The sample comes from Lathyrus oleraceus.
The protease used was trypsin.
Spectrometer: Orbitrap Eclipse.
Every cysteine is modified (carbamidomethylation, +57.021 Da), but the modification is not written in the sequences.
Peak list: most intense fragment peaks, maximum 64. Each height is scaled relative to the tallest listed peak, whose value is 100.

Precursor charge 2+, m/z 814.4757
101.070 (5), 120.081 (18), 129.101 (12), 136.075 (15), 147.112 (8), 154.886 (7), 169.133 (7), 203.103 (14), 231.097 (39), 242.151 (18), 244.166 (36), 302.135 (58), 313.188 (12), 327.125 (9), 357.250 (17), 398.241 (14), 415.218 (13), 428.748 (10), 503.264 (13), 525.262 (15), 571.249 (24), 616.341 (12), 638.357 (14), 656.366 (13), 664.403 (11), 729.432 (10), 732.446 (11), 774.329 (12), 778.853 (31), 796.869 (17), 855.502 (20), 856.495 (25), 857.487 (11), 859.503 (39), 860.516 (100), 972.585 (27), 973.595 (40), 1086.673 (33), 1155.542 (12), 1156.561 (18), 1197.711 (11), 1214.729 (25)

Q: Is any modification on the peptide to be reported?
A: No modifications to list.

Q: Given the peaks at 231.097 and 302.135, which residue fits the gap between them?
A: Difference 71.038, in line with alanine (A) (residue mass 71.037).

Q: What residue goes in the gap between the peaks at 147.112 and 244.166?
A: Here the gap is 97.054, a match for proline (P) with its residue mass of 97.053.

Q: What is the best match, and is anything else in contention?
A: TEALQLIGAFQVLPK (confidence 0.99)

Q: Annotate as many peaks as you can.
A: {"101.070": "imm(Q)", "120.081": "imm(F)", "129.101": "y1-H2O", "147.112": "y1", "203.103": "a2", "231.097": "b2", "242.151": "internal IGA", "244.166": "y2", "302.135": "b3", "313.188": "internal ALQ", "357.250": "y3", "415.218": "b4", "525.262": "b5-H2O", "638.357": "b6-H2O", "656.366": "b6", "859.503": "y8", "972.585": "y9"}

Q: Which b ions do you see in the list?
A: b2, b3, b4 and b6.

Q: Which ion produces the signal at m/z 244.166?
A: The signal at m/z 244.166 is annotated y2: the last 2 residues (PK), charge 1+.

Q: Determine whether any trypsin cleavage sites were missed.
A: No missed cleavages.

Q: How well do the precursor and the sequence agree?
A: Theory gives m/z 814.4745; the error is then +1.4 ppm.